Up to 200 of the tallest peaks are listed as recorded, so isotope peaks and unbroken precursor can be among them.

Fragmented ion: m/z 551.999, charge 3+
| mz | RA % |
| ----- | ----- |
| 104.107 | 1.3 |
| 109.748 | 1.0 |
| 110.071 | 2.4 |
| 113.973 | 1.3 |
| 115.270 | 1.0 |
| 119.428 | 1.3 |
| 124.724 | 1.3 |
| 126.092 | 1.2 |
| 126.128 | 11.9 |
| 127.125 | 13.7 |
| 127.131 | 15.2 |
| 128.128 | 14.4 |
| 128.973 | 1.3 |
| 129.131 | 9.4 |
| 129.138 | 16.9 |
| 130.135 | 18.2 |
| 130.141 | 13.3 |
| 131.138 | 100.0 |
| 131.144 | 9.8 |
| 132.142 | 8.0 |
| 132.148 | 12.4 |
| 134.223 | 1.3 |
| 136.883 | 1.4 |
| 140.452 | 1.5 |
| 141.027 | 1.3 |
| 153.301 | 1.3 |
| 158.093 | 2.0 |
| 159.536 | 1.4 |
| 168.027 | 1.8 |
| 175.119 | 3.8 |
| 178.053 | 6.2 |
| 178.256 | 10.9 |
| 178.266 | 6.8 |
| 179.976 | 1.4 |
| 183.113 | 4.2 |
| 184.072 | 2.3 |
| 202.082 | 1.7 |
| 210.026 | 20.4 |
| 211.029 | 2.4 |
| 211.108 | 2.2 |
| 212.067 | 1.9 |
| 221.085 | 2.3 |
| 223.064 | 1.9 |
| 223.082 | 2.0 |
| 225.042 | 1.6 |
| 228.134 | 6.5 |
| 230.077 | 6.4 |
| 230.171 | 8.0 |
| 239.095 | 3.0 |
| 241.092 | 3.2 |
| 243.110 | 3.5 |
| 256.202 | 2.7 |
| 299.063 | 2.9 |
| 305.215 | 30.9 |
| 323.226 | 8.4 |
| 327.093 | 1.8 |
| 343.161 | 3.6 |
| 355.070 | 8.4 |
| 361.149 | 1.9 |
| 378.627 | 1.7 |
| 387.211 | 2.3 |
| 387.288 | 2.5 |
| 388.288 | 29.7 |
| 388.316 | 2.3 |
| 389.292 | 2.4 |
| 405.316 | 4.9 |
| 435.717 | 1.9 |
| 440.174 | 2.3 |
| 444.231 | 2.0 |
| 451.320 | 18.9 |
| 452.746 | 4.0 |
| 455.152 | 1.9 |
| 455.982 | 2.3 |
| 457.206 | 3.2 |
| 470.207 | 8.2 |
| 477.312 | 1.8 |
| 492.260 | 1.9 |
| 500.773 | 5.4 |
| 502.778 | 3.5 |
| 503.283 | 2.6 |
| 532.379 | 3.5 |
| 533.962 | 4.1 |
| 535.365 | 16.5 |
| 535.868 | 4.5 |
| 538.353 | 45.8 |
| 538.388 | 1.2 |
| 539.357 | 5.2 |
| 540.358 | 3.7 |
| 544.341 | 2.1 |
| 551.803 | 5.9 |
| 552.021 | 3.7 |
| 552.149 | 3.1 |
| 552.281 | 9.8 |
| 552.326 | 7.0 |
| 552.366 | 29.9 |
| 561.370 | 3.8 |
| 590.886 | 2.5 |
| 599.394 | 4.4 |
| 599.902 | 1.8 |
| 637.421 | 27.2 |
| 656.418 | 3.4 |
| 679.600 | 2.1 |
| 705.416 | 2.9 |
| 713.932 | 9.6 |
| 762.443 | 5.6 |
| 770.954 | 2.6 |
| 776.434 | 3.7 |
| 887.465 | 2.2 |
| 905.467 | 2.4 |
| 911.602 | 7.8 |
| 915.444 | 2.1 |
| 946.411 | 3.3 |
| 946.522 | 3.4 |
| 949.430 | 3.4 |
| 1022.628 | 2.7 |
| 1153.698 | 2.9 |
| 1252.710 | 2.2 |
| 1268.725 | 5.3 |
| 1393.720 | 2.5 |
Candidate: INDNQK[TMTpro]VSK[TMTpro]
Confidence: almost certain
Other candidates: nothing close
Modifications: a TMTpro tag on K6 and a TMTpro tag on K9
Elemental formula: C59[13C]14H126N16[15N]4O22
Calculated monoisotopic mass: 1652.9707 Da
Intensity explained: 57%
Bonds covered: 8 of 8
Protein match: Troponin T, cardiac muscle (Tnnt2, P50752)
Protein positions: 281-289
Taxon: Mus musculus
Order not fixed by the main ion series: none
Assignments:
mz,ion
451.320,y1
538.353,y2
637.421,y3
535.365,y4 2+
599.394,y5 2+
656.418,y6 2+
713.932,y7 2+
770.954,y8 2+
228.134,b2
343.161,b3
457.206,b4
590.886,y5-NH3 2+
705.416,y7-NH3 2+
762.443,y8-NH3 2+
211.108,b2-NH3
440.174,b4-NH3
500.773,b6-NH3 2+
305.215,tag ion
126.128,tag reporter
127.125,tag reporter
127.131,tag reporter
128.128,tag reporter
129.131,tag reporter
129.138,tag reporter
130.135,tag reporter
130.141,tag reporter
131.138,tag reporter
131.144,tag reporter
132.142,tag reporter
132.148,tag reporter
535.868,y4 2+ isotope
539.357,y2 isotope
540.358,y2 2nd isotope

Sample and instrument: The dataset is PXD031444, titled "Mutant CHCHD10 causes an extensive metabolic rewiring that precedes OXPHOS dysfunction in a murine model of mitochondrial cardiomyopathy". The sample material stems from Mus musculus. The study asks how mutant CHCHD10 drives metabolic rewiring and the mitochondrial integrated stress response in the heart before bioenergetic failure. Heart tissue from CHCHD10 knock-in mutant mice and wild-type controls was profiled by proteomics. Recorded for this sample: material: heart. Protein digestion was performed with trypsin. Setup: Orbitrap Fusion Lumos, HCD.